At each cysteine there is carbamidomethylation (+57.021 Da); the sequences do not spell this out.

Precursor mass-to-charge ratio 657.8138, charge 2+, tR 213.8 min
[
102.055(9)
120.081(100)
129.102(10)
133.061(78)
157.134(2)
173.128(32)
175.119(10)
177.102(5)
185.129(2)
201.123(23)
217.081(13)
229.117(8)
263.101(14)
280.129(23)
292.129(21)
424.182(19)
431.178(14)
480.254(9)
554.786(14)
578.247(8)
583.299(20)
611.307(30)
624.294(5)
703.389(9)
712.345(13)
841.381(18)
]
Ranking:
1. TDVDFISISGFN	secure, 99%
Modified residues: none
Elemental formula: C59H87N13O21
Theoretical neutral mass: 1313.6139 Da
Precursor error: -0.7 ppm
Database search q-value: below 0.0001
Protein match: Glycerol-3-phosphate dehydrogenase [NAD(P)+] (gpsA, Q88FC9)
Measured neutral mass: 1313.613 Da
Peak labels:
120.081 → immonium F
133.061 → y_1
173.128 → internal IS-CO
201.123 → internal IS
217.081 → b_2
263.101 → y_2-NH3
280.129 → y_2
292.129 → internal SGF
424.182 → y_4
431.178 → b_4
578.247 → b_5
624.294 → y_6

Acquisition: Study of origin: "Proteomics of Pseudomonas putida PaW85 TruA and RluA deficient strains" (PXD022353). The sample under study is from Pseudomonas putida KT2440. The sample: strain: PaW85 (KT2440 isogenic); material: whole cells; genotype: wild type; medium: M9 glucose + casamino acids; time: mid-log phase. Proteolysis was carried out with trypsin. Instrument | LTQ Orbitrap XL.